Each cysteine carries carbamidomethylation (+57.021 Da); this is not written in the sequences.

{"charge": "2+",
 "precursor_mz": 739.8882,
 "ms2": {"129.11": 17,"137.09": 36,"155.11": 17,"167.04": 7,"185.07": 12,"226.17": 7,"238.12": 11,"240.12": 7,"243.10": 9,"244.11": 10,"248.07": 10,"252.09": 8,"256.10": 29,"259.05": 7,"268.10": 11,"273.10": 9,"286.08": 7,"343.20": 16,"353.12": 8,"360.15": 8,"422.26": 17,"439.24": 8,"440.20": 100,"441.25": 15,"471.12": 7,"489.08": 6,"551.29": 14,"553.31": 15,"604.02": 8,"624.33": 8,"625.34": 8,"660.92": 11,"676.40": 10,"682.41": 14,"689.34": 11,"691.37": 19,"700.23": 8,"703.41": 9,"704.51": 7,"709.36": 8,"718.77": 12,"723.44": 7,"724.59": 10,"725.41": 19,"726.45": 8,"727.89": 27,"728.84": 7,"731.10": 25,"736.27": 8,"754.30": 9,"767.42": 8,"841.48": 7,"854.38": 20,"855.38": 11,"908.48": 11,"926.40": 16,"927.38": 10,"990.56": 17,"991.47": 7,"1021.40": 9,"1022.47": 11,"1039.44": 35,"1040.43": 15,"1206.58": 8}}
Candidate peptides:
1. TGNSEK(+8)ETALPSTK(+8) 99%
Mass error: +1.6 ppm; Bonds covered: 12 of 13; Source protein: Pre-mRNA 3'-end-processing factor FIP1 (FIP1L1, Q6UN15); Residues: 241-254; Measured neutral mass: 1477.762 Da; Order not fixed by the main ion series: S12-T13
What each peak is: 155.11: y1+, 343.20: y3+, 440.20: y4+, 553.31: y5+, 624.33: y6+, 725.41: y7+, 854.38: y8+, 990.56: y9+, 1206.58: y11+, 604.02: y11++, 660.92: y12++, 689.34: y13++, 273.10: b3+, 360.15: b4+, 489.08: b5+, 754.30: b7+, 855.38: b8+, 926.40: b9+, 1039.44: b10+, 137.09: y1-H2O+, 238.12: y2-H2O+, 422.26: y4-H2O+, 471.12: b5-H2O+, 736.27: b7-H2O+, 908.48: b9-H2O+, 1021.40: b10-H2O+, 1022.47: b10-NH3+, 256.10: y2+ or b3-NH3+, 731.10: prec-H2O++, 441.25: y4+ isotope, 726.45: y7+ isotope, 927.38: b9+ isotope, 991.47: y9+ isotope, 1040.43: b10+ isotope

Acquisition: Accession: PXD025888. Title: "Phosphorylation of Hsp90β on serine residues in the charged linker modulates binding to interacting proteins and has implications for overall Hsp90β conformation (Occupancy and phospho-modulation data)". Organism(s): Homo sapiens. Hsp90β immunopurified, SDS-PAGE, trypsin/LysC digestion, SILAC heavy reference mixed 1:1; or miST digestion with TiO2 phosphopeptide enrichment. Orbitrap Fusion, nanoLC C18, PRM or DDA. The instrument in this experiment was Orbitrap Fusion. Fragment tolerance: 0.5 m/z.